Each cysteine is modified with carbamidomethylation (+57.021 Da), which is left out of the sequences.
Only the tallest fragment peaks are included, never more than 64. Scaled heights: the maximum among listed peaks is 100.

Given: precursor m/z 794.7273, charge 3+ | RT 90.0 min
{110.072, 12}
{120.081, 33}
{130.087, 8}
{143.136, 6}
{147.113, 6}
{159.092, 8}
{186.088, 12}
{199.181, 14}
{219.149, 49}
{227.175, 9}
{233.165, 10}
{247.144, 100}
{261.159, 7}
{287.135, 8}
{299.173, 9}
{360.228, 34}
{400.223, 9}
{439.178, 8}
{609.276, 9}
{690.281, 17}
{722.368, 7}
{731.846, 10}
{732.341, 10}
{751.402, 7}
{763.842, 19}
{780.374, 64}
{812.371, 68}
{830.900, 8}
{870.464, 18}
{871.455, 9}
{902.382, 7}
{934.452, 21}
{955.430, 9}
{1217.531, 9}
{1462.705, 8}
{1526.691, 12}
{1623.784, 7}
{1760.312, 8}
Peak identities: 147.11 y1 +K; 722.37 y6; 934.45 y8 +PD; 1526.69 y13; 763.84 y13^2; 812.37 y14^2 +P; 955.43 y17^2 +GQT; 247.14 b2 +VF; 360.23 b3 +L; 830.90 b15^2; 130.09 y1-17; 731.85 y13-64^2; 780.37 y14-64^2; 219.15 a2; 186.09 internal-GQ; 199.18 internal-LL-28; 227.18 internal-LL; 233.17 internal-FL-28; 261.16 internal-FL; 287.14 internal-GQT; 299.17 internal-LGQ; 690.28 internal-PPEDNH; 110.07 imm H; 120.08 imm F
Peptide: VFLLGQTPPEDNHPDLSDM[Oxidation]LK
How sure: 90%
PTMs: oxidation on M19
Molecular formula: C105H164N26O35S
Monoisotopic mass: 2381.1573 Da
Share of listed intensity explained: 82%
Measured neutral mass: 2381.160 Da
Order taken from the database: V1-F2, G5-T7, P9-H13, P14-D15, L16-L20

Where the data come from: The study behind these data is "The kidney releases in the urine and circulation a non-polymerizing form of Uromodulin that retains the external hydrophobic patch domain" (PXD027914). Sample species: Homo sapiens. Sample details: material: urine; method: Orbitrap Exploris 480, FAIMS 3 compensation voltages, 180 min gradient. Protein digestion was performed with trypsin. Fragmentation = HCD.